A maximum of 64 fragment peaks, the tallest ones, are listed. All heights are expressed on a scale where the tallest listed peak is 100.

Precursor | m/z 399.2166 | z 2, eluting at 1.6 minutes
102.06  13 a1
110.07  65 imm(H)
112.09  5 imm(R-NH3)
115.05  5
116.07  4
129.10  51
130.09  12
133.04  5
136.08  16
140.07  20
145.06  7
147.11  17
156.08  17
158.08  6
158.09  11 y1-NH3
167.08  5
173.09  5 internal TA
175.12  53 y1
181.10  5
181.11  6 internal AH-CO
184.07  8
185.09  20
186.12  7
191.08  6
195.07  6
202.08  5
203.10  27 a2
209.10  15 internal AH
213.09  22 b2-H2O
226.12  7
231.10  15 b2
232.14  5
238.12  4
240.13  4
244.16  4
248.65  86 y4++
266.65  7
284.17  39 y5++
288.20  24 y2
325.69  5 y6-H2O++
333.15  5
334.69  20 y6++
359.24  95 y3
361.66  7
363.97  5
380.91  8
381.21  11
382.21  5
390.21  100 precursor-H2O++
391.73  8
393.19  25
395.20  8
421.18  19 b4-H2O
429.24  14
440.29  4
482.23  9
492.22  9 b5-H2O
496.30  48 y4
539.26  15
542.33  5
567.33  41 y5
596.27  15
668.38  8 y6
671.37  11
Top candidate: ETAHAIR
Estimated probability: 99%
Modifications: none; Chemical formula: C33H56N12O11; Calculated monoisotopic mass: 796.4192 Da; Error: -0.6 ppm; Order not fixed by the main ion series: none

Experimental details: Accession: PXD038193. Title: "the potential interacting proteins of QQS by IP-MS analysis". Species of origin: Arabidopsis thaliana. Conditions of this sample: material: anthers; time: flower stage 12-15; genotype: QQS overexpression (35S:QQS-GFP); extract: anti-GFP immunoprecipitation. Proteins were proteolysed with trypsin. Fragmentation was carried out by HCD, with LTQ as the instrument.